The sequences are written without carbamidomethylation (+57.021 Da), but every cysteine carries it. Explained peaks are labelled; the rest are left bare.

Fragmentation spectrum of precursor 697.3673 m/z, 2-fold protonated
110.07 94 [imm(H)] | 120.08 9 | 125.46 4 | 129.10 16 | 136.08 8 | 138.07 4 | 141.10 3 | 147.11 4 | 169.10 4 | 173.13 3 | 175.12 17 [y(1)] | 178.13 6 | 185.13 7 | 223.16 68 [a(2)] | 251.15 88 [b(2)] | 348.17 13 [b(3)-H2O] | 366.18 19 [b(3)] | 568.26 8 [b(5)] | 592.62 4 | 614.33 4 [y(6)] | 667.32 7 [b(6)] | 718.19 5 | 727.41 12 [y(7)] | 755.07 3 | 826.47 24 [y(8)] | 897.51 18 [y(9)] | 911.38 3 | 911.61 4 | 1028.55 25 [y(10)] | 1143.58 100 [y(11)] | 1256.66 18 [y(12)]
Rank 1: HLDMAVLD(-18.01)GSVVR
Conf.: low
Close rivals: HLDMAVLDGS(-18.01)VVR [low]
The fragments leave the site open.
From protein: Uncharacterized protein (LOC100827723, I1IQE0); Protein positions: 181-193; Measured neutral mass: 1392.720 Da

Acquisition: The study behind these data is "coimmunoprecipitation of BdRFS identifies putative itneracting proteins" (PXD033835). The biological source of the sample is Brachypodium distachyon. Sample details: material: leaf; health: healthy; extract: co-immunoprecipitation eluate, in-gel trypsin digest. The proteins underwent trypsin digestion. Instrument used: Q Exactive HF. Note that fragments of known charge are reported as if singly charged.